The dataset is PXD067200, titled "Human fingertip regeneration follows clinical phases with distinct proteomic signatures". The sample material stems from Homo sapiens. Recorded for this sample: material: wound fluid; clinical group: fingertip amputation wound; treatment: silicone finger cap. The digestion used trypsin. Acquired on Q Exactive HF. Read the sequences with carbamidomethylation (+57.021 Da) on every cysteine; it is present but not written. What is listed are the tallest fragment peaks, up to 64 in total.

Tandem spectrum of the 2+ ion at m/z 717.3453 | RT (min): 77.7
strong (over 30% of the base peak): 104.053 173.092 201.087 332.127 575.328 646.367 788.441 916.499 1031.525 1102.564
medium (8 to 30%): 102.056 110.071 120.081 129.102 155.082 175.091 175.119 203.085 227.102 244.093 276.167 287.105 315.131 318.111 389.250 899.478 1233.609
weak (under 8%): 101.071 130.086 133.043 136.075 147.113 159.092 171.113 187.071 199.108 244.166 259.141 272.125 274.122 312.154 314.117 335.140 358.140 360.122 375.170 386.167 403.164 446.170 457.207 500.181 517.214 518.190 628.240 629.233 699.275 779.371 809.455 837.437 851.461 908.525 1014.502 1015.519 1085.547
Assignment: AEMADQAAAWLTR - very strong, 99%
PTMs: none
Elemental formula: C61H96N18O20S
Calculated mass: 1432.6769 Da
Explained intensity: 80%
Cleavages seen: 10 of 12
Protein match: Complement C4-B (C4B, P0C0L5)
Residues whose order the peaks leave open: A1-E2
Fragment matches: b2 = 201.09 | y7 = 788.44 | y9 = 1031.53 | y8 = 916.50 | y5 = 646.37 | y10 = 1102.56 | a2 = 173.09 | b3 = 332.13 | imm M = 104.05 | y4 = 575.33 | y3 = 389.25 | internal MAD = 318.11 | y1 = 175.12 | y2 = 276.17 | y11 = 1233.61 | internal MA = 203.09 | y8-NH3 = 899.48 | internal MA-CO = 175.09 | imm E = 102.06 | internal ADQ = 315.13 | internal DQ = 244.09 | b4 = 403.16 | b5 = 518.19 | internal ADQA = 386.17 | a4 = 375.17 | y9-NH3 = 1014.50 | imm Q = 101.07 | b5-H2O = 500.18 | b6-H2O = 628.24 | internal MADQ = 446.17 | imm W = 159.09 | internal AD = 187.07 | b3-H2O = 314.12 | b7-H2O = 699.28 | y2-NH3 = 259.14